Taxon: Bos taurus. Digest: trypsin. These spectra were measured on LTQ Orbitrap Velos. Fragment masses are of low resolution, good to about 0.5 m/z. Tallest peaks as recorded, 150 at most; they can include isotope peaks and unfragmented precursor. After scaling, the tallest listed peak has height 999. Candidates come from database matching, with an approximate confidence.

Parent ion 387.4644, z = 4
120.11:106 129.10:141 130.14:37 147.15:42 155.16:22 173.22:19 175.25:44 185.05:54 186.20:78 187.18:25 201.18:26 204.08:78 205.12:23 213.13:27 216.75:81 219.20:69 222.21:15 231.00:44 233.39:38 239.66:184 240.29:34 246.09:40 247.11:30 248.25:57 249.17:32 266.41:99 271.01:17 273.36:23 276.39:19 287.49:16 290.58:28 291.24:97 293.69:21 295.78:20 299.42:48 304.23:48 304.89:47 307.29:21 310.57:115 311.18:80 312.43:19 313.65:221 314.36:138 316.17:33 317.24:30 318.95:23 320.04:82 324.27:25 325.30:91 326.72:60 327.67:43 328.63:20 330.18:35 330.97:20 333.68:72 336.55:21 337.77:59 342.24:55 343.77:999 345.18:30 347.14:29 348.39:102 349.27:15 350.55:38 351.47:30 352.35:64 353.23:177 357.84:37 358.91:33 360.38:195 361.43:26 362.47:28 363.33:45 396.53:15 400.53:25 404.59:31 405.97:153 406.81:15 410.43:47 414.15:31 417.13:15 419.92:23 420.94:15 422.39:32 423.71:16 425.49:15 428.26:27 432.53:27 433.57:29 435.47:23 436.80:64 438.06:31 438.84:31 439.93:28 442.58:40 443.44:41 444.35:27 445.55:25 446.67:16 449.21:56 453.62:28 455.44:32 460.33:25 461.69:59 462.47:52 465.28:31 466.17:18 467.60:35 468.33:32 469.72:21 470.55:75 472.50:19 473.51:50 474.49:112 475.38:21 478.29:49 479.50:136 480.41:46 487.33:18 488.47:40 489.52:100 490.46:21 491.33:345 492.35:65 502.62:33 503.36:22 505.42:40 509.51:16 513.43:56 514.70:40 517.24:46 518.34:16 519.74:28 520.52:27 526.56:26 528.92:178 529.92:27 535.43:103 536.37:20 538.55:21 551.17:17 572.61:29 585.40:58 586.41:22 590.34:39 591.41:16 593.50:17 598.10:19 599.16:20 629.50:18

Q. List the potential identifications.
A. HKPDFGKFVLSSGK
Confidence: 99%

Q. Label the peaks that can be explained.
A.
120.11  F immonium
129.10  y(1)-18
239.66  b(4)^2
291.24  y(3)
320.04  b(8)^3
353.23  b(9)^3
360.38  y(7)-18^2 or y(4)-18
405.97  b(7)^2
478.29  b(4)
479.50  b(8)^2
491.33  y(5)
492.35  y(5) iso1
528.92  b(9)^2
535.43  y(10)^2

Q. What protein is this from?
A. Calreticulin (CALR, P52193), residues 42 to 55.

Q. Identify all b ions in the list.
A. b4, b7, b8 and b9.

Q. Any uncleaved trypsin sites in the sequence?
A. Yes, 1: after K7.

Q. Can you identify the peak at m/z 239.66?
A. m/z 239.66 corresponds to b(4)^2, i.e. the first 4 residues (HKPD), charge 2+.